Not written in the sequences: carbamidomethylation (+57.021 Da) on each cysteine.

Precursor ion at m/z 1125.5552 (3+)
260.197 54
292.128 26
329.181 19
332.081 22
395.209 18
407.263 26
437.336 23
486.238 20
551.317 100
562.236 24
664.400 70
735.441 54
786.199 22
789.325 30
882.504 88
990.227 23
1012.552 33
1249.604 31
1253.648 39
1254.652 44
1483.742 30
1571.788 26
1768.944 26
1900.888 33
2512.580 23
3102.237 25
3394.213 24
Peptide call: MGMELSGTILTNILNSESTENQEFALSGFIK
Confidence in the match: highly likely, 90%
Runners-up: none
Modified residues: none; Molecular formula: C146H236N36O51S2; Precursor error: +0.5 ppm; Explained intensity: 70%; Cleavages seen: 10 of 30; Observed mass: 3373.644 Da
Annotation:
260.197: y2
292.128: SGF internal
329.181: LTN internal
407.263: y3
551.317: y5
562.236: b5
664.400: y6
735.441: y7
789.325: b8-H2O
882.504: y8
1253.648: y11
1254.652: y11 M+1
1483.742: y13
1571.788: b15-NH3
1900.888: y17

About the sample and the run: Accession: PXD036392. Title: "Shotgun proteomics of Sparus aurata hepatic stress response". Sampled organism(s): Sparus aurata. Experimental condition: material: liver; trial: overcrowding; time: 54 days. The digesting enzyme was trypsin. MS used: Q Exactive.